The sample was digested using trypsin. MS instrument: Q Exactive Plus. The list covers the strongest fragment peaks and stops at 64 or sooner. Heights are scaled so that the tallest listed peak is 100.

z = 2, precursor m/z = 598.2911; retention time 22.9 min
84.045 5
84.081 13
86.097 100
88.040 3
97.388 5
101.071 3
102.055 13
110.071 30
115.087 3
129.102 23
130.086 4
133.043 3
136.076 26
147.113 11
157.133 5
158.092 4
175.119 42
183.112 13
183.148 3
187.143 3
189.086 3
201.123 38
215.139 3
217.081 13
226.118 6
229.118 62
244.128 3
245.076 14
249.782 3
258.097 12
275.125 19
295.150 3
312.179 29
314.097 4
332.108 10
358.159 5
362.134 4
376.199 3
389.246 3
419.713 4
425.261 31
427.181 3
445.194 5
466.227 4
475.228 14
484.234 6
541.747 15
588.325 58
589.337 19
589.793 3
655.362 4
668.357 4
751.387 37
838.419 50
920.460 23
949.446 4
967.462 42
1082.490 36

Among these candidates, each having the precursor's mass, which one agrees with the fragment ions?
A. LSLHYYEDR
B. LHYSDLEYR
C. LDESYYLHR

Candidate C.

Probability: 99%
Fragment annotation:
84.045	E-H2O immonium
86.097	L/I immonium
88.040	D immonium
102.055	E immonium
110.071	H immonium
136.076	Y immonium
158.092	y_1-NH3
175.119	y_1
189.086	int(ES-CO)
201.123	a_2
217.081	int(ES)
229.118	b_2
245.076	int(DE)
295.150	y_2-NH3
312.179	y_2
314.097	int(DES-H2O)
332.108	int(DES)
358.159	b_3
376.199	y_5++
419.713	y_6++
425.261	y_3
427.181	b_4-H2O
445.194	b_4
475.228	y_7-H2O++
484.234	y_7++
541.747	y_8++
588.325	y_4
751.387	y_5
838.419	y_6
949.446	y_7-H2O
967.462	y_7
1082.490	y_8